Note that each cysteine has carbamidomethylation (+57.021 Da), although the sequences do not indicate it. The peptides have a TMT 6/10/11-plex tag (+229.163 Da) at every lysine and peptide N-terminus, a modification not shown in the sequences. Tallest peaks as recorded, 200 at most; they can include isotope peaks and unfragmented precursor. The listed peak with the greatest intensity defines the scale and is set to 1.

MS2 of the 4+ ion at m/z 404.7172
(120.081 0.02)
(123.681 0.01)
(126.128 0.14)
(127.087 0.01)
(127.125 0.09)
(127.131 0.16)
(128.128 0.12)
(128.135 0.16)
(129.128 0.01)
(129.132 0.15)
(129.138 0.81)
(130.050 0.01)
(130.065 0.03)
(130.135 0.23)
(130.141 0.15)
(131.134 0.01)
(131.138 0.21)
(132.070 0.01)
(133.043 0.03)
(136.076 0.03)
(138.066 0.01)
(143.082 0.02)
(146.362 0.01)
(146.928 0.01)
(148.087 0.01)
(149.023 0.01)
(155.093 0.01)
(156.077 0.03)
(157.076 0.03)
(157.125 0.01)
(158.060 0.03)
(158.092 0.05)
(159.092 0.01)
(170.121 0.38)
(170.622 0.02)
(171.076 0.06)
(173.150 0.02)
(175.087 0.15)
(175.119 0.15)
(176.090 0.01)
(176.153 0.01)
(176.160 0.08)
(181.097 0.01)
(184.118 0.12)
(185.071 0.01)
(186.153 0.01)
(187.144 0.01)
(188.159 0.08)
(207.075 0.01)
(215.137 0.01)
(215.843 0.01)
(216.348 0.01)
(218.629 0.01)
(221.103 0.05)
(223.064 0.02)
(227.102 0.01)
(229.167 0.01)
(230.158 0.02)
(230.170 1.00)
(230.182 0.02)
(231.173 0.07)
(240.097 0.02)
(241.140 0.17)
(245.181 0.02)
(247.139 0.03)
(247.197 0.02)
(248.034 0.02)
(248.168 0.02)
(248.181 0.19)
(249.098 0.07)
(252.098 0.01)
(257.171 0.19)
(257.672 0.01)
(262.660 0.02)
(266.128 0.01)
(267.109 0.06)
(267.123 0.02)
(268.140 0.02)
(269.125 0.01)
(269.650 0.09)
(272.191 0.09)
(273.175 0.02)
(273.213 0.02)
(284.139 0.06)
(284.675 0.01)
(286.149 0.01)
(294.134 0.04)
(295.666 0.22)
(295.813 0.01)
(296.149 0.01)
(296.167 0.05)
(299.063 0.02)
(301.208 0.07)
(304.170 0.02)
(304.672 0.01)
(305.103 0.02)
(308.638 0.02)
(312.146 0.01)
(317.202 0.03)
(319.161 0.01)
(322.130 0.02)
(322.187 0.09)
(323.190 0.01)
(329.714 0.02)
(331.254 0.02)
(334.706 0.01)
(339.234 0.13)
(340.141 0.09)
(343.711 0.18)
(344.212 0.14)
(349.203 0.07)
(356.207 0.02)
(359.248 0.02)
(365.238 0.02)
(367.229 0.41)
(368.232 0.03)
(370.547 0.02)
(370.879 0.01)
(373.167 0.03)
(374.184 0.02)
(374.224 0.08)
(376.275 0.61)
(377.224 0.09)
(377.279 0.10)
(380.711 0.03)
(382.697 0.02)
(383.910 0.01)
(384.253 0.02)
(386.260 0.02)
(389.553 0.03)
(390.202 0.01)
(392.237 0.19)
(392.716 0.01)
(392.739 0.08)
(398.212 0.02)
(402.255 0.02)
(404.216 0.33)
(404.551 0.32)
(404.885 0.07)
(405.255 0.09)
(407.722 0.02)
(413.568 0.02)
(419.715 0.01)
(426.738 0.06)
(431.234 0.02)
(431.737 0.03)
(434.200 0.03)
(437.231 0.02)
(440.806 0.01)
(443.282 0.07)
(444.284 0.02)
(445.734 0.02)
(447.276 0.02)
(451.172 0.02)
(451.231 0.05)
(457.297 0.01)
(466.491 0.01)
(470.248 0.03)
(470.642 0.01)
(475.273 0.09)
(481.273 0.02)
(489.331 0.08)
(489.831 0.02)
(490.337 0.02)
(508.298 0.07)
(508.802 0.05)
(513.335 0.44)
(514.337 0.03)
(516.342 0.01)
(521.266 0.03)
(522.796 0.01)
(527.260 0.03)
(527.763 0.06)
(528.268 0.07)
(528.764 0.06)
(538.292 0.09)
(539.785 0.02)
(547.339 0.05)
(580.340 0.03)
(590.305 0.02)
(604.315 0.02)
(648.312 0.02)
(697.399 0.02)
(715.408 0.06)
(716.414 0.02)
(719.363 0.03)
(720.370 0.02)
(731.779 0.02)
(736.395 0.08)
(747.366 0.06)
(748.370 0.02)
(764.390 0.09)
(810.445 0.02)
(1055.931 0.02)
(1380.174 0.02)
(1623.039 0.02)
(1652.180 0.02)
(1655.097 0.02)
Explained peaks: 126.128 reporter ion; 127.125 reporter ion; 127.131 reporter ion; 128.128 reporter ion; 128.135 reporter ion; 129.128 reporter ion; 129.132 reporter ion; 129.138 reporter ion; 130.135 reporter ion; 130.141 reporter ion; 131.134 reporter ion; 131.138 reporter ion; 159.092 imm W; 184.118 b(1)^2; 230.170 tag ion; 231.173 tag ion M+1; 241.140 b(2)^2; 257.171 y(2)^2; 257.672 y(2)^2 M+1; 269.125 int(NGP); 269.650 b(3)^2; 339.234 a(1); 359.248 y(1)-NH3; 367.229 b(1); 368.232 b(1) M+1; 374.184 b(5)-NH3^2; 376.275 y(1); 377.279 y(1) M+1; 382.697 b(5)^2; 426.738 y(4)^2; 451.231 b(6)^2; 481.273 b(2); 513.335 y(2); 514.337 y(2) M+1; 521.266 b(3)-NH3; 538.292 b(3); 539.785 y(6)^2; 697.399 y(3)-H2O; 715.408 y(3); 716.414 y(3) M+1; 736.395 a(5); 747.366 b(5)-NH3; 748.370 b(5)-NH3 M+1; 764.390 b(5)
Putative peptide: HNGPEHW[Oxidation]HK - 90%
Molecular formula: C67[13C]8H108N20[15N]2O18; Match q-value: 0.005; Neutral mass: 1614.840 Da; Order not fixed by the main ion series: P4-E5

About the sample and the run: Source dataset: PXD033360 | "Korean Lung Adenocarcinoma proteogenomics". Taxon: Homo sapiens. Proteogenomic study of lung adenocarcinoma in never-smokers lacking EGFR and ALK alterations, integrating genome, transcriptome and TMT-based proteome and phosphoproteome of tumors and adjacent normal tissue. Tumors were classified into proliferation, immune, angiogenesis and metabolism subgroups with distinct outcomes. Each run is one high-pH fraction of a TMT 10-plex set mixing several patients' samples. Digestion of the proteins employed trypsin. Instrument and fragmentation method: Q Exactive, HCD.